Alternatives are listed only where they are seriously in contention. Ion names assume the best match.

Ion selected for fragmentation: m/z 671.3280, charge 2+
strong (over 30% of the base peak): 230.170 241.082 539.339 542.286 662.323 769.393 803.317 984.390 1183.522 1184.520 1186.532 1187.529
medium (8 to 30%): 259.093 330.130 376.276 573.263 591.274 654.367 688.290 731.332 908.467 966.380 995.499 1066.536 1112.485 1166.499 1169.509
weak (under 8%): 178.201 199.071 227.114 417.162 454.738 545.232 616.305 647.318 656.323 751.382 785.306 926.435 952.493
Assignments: 376.276 [y1 +K[+229.1629]] | 539.339 [y2 +Y] | 654.367 [y3 +D] | 769.393 [y4 +D] | 542.286 [y7^2 +ASR] | 259.093 [b2 +[+42.0106]-SE] | 330.130 [b3 +A] | 417.162 [b4 +S] | 573.263 [b5 +R] | 688.290 [b6 +D] | 803.317 [b7 +D] | 966.380 [b8 +Y] | 751.382 [y4-H2O] | 908.467 [y5-NH3] | 454.738 [y5-NH3^2] | 995.499 [y6-NH3] | 1066.536 [y7-NH3] | 241.082 [b2-H2O] | 785.306 [b7-H2O] | 662.323 [prec-H2O^2] | 230.170 [intact tag]
Sequence: [+42.0106]-SEASRDDYK[+229.1629], probability 99%
Calculated monoisotopic mass: 1340.6411 Da; Precursor error: +0.2 ppm; Explained intensity: 55%; Bonds covered: 7 of 8; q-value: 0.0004; Taxon: Mus musculus; Precursor neutral mass: 1340.641 Da; Order taken from the database: S1-E2

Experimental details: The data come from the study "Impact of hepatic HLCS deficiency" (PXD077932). This one is from Mus musculus. The sample: run type: fraction series; material: liver; genotype: Hlcs floxed; time: 24 h fasted; tmt mix: eGFP-injected control and iCre-injected Hlcs liver knockout; fraction: 21. Proteins were subjected to digestion with trypsin. Instrument: Orbitrap Fusion Lumos (fragmentation by HCD).